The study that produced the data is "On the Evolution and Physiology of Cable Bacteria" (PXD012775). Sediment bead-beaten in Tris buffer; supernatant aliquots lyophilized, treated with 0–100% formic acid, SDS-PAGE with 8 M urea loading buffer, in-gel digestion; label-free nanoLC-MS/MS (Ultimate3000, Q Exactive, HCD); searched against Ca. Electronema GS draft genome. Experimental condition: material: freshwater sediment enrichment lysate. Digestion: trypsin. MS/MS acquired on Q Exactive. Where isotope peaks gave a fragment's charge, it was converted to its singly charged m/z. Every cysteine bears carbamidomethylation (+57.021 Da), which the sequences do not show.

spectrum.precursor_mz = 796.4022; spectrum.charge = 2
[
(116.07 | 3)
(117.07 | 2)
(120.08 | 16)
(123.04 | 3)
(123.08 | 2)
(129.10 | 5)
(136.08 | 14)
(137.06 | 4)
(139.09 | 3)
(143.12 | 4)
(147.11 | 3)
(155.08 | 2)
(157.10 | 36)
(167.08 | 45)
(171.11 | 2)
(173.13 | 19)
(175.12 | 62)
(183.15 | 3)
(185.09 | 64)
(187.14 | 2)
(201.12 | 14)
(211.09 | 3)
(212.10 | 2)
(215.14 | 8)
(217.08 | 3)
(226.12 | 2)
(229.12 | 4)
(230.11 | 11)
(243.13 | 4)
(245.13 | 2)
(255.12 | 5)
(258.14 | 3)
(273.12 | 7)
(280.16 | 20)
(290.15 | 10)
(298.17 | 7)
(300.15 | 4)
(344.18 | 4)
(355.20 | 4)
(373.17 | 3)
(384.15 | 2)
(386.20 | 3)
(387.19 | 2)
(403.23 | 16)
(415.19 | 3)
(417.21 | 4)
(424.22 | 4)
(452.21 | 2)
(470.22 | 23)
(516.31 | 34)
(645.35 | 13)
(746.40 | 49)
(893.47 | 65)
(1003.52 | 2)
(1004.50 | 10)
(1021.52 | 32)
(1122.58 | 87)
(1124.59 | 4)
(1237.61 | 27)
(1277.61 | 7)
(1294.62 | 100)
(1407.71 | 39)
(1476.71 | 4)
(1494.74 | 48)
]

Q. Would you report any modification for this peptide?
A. No reportable modification.

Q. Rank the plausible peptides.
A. PSLGDTQFTEIIDR
How sure: 99%

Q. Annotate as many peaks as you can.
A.
120.08,imm(F)
143.12,int. LG-CO
157.10,a2
167.08,b2-H2O
171.11,int. LG
173.13,int. SL-CO
175.12,y1
185.09,b2
201.12,int. SL
212.10,int. TQ-H2O
215.14,int. EI-CO
217.08,int. DT
229.12,int. ID
230.11,int. TQ
243.13,int. EI
258.14,int. SLG
273.12,y2-NH3
280.16,b3-H2O
290.15,y2
298.17,b3
355.20,b4
373.17,int. SLGD
386.20,y3-NH3
403.23,y3
452.21,b5-H2O
470.22,b5
516.31,y4
645.35,y5
746.40,y6
893.47,y7
1003.52,y8-H2O
1004.50,y8-NH3
1021.52,y8
1122.58,y9
1237.61,y10
1294.62,y11
1407.71,y12
1494.74,y13